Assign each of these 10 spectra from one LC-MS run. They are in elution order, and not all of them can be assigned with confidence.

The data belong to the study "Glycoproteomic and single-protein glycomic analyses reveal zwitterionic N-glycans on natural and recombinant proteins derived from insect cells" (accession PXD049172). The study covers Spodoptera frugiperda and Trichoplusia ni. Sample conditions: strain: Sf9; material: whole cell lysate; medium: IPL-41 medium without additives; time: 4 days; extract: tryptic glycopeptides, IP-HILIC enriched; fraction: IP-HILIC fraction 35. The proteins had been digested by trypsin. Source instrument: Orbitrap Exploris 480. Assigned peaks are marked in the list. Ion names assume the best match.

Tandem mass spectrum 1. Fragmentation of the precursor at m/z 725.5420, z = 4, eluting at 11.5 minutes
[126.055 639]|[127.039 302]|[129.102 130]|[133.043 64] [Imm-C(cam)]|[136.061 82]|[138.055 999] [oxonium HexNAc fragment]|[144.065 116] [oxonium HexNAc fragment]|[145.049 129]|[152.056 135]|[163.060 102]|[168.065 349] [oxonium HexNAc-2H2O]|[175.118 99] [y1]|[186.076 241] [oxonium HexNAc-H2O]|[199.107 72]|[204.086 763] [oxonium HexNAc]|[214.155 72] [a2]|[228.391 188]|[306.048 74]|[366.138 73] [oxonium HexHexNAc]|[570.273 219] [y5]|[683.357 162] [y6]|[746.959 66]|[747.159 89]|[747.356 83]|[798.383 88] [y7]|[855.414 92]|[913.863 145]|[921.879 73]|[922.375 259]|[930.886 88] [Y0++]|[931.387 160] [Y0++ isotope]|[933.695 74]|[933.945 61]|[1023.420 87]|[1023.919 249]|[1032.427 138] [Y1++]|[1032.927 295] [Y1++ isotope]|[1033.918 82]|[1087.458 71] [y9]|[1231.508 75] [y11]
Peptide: QLC(cam)NNGSC(cam)EDIGNSHR with an N-glycan of about 1038 Da, composition not settled - 90%

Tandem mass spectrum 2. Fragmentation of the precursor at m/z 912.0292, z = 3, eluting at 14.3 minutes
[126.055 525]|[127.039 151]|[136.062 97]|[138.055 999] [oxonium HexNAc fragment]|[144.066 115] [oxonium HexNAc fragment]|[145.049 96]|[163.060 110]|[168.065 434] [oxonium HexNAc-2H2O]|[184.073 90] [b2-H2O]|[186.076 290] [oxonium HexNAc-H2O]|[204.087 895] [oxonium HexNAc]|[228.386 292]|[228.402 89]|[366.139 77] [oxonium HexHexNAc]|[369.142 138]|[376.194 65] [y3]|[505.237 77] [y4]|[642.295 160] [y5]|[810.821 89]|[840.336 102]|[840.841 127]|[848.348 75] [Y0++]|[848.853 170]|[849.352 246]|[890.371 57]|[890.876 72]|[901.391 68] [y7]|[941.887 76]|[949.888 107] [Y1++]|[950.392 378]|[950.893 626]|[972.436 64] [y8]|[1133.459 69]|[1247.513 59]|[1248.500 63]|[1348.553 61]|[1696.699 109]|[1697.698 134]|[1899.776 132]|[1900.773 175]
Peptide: SNFTNC(cam)AC(cam)VHENSR, glycosylated (about 1038 Da of glycan, composition uncertain) - 90%

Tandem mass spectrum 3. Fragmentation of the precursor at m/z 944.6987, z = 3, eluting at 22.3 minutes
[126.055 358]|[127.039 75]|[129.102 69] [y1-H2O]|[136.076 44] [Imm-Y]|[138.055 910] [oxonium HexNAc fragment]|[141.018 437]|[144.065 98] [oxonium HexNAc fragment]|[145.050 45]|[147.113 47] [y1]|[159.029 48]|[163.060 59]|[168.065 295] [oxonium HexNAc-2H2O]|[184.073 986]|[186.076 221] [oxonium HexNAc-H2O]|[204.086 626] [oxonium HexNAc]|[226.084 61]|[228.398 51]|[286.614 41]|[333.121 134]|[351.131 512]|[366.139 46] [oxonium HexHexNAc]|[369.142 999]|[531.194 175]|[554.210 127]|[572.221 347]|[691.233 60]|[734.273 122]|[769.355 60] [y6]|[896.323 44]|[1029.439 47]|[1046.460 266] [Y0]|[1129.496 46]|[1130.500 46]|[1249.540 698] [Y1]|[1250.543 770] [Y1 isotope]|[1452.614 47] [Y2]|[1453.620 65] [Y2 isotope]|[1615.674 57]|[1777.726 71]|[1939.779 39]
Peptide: YN(HexNAc4Hex6)C(cam)SFEVK as its M+1 isotope - 90%
Modifications: an N-glycan of composition HexNAc4Hex6 on N2 and carbamidomethylation on C3
Calculated monoisotopic mass: 2830.0883 Da
Share of listed intensity explained: 46%
Backbone bonds with an ion: 2 of 7
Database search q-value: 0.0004

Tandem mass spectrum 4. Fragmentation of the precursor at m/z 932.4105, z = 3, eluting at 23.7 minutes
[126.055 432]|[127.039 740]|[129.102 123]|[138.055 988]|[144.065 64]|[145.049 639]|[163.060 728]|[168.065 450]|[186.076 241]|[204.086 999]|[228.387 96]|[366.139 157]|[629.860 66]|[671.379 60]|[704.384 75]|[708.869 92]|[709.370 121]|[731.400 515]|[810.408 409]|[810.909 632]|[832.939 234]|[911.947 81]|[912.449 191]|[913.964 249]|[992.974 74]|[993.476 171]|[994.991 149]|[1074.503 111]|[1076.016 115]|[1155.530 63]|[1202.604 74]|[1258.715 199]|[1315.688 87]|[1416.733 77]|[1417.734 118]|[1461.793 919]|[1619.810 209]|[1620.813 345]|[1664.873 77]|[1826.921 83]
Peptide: no peptide assigned

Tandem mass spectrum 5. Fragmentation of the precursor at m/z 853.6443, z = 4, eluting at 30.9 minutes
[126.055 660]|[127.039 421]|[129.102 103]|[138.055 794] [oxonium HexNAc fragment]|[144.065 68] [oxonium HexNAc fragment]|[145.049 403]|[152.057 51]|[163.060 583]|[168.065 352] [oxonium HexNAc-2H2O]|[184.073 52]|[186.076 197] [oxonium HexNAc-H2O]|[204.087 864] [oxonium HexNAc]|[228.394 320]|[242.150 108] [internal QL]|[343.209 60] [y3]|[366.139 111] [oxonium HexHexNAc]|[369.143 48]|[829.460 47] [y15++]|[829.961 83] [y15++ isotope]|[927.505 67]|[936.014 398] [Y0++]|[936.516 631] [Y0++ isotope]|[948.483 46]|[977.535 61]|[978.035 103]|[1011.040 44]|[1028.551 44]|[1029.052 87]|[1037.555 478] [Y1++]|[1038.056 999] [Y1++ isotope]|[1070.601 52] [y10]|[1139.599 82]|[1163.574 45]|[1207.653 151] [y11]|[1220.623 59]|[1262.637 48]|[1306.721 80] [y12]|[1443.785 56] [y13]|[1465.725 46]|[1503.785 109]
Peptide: N(HexNAc2Hex7)VTLHVHTSQAVQLPAR - 90%
Modifications: an N-glycan of composition HexNAc2Hex7 on N1
Calculated monoisotopic mass: 3410.5458 Da
Error: +0.7 ppm
Share of listed intensity explained: 61%
Backbone bonds with an ion: 6 of 16
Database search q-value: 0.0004

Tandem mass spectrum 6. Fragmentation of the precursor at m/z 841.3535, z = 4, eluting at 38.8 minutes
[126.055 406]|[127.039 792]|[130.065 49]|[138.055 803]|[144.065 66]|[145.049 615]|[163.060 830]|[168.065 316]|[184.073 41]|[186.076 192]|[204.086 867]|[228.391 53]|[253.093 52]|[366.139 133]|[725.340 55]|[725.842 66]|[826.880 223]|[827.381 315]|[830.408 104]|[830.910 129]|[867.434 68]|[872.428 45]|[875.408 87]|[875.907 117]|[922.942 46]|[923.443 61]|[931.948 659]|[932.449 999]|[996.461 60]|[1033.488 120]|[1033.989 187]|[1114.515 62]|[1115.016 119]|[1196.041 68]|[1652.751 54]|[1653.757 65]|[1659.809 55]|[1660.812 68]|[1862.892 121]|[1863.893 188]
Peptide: none found

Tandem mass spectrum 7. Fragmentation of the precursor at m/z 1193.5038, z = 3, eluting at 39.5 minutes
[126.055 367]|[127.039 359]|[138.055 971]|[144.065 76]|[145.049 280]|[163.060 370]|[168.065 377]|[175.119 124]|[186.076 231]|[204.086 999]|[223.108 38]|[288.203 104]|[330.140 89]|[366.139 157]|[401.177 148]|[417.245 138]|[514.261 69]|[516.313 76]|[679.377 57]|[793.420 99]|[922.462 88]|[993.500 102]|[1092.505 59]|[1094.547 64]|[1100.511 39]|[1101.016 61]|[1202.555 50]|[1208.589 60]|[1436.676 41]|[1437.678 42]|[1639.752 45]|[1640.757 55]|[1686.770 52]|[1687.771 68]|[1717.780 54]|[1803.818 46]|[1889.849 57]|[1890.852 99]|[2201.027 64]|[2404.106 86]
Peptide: no confident match

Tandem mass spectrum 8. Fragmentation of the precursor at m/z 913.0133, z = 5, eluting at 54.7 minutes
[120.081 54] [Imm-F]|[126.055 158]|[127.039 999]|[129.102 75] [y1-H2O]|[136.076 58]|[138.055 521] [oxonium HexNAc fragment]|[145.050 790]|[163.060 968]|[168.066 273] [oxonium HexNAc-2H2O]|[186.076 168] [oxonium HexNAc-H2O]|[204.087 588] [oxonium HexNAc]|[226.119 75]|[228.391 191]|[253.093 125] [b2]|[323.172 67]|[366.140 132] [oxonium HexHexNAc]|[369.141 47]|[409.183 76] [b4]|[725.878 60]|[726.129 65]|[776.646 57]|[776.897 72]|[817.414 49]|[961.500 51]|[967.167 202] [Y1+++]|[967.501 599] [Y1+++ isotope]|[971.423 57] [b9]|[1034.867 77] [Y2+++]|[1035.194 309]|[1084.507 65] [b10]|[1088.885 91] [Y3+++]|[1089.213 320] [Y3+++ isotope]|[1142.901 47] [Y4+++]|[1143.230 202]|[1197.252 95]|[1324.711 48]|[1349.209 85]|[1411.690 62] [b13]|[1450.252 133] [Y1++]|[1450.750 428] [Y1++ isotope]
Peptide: HDGVTFGEQLIVDKPHN(HexNAc2Hex9)ITTSFIK - 90%
Modifications: an N-glycan of composition HexNAc2Hex9 on N17
Calculated monoisotopic mass: 4560.0311 Da
Error: -0.2 ppm
Share of listed intensity explained: 48%
Backbone bonds with an ion: 5 of 23
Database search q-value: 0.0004

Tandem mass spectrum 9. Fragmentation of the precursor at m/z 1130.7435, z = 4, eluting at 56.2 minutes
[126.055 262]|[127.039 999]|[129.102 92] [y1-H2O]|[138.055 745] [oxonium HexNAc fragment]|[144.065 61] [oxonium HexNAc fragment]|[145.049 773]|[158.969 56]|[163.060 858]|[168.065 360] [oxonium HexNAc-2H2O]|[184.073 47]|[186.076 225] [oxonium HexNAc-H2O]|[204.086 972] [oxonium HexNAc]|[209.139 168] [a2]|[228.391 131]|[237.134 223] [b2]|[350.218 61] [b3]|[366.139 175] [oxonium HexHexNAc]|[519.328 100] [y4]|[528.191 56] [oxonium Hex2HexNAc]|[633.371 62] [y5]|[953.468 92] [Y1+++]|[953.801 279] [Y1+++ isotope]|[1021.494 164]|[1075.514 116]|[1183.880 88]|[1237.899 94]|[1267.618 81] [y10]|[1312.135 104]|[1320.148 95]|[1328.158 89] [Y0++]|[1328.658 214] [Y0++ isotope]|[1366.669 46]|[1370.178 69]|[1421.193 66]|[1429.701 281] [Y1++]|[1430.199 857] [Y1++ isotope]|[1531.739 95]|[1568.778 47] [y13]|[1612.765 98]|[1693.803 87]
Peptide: HVIC(cam)TSFN(HexNAc2Hex9)KTTVTC(cam)MLENPFKK - 90%
Modifications: carbamidomethylation on C4, an N-glycan of composition HexNAc2Hex9 on N8 and carbamidomethylation on C14
Calculated monoisotopic mass: 4518.9360 Da
Error: +2.0 ppm
Share of listed intensity explained: 55%
Backbone bonds with an ion: 6 of 21
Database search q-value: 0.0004

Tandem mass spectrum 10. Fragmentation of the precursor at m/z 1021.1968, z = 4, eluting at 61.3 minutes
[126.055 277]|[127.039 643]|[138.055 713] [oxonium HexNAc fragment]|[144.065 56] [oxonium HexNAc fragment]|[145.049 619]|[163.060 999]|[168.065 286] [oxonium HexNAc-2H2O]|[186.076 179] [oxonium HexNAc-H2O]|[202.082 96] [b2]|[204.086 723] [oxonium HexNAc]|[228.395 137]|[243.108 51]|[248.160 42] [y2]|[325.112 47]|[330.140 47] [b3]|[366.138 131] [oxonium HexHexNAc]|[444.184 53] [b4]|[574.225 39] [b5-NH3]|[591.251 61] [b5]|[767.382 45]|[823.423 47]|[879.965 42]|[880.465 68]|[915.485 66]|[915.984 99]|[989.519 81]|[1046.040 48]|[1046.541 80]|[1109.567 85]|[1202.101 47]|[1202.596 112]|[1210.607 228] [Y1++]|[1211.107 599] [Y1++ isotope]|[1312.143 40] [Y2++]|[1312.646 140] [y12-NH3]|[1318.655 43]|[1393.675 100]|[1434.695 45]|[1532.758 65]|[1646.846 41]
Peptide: SNQNFALIVDGHFAEVN(HexNAc2Hex9)ITK - 90%
Modifications: an N-glycan of composition HexNAc2Hex9 on N17
Calculated monoisotopic mass: 4080.7567 Da
Error: +0.3 ppm
Share of listed intensity explained: 47%
Backbone bonds with an ion: 5 of 19
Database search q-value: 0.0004